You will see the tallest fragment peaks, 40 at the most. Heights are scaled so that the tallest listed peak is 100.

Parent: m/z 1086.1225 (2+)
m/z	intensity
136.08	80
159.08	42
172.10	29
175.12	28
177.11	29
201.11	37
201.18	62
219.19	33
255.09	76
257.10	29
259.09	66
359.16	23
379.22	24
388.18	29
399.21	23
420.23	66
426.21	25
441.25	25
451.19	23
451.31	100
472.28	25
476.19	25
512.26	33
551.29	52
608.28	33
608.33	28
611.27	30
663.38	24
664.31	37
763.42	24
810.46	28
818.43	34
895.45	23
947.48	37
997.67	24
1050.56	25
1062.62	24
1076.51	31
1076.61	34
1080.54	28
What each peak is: 451.31 (y1 +K[+304.2054]), 420.23 (b1 +[+304.2054]-D), 551.29 (b2 +M), 818.43 (b5 +GPL), 947.48 (b6 +E), 1076.51 (b7 +E)
Sequences that fit:
#1 [+304.2054]-DMGPLEEVVSFLVK[+304.2054] | good, 90%
Error: +6.2 ppm | Intensity explained: 22% | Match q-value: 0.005

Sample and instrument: The sample analysed here came from Arachis hypogaea. The sample: run type: fraction series; material: shell; extract: high-pH reversed-phase peptide fraction; itraq channels: mixed treatment conditions. Proteins were cut into peptides with trypsin. The peptides were measured on TripleTOF 5600.